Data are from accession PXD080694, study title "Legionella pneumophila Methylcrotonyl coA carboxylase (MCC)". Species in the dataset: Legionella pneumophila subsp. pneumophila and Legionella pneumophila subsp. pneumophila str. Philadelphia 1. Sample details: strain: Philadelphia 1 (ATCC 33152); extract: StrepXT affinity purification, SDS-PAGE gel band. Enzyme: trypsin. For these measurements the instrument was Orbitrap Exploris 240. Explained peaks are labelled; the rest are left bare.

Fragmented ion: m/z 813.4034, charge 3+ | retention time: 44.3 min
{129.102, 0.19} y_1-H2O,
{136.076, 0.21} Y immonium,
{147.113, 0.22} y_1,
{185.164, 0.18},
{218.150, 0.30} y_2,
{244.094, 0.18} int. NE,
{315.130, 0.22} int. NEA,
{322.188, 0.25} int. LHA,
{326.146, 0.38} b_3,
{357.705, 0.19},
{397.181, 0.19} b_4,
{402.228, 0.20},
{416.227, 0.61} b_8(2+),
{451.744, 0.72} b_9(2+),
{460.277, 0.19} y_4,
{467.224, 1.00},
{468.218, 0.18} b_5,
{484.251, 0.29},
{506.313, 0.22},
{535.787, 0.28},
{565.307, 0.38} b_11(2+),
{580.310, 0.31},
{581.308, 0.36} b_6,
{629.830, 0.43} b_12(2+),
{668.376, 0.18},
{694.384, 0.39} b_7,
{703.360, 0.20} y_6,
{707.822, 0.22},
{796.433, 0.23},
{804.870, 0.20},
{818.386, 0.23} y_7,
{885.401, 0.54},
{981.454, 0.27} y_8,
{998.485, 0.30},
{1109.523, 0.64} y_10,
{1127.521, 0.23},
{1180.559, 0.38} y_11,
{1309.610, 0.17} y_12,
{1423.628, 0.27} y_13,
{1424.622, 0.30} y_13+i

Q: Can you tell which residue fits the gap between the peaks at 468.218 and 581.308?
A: The gap amounts to 113.090; the matching residue is leucine or isoleucine (L/I) at residue mass 113.084.

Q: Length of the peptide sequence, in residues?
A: 23 residues.

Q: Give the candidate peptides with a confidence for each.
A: STHAALLHAINEAGAYDNEIEAK
P(correct): 0.99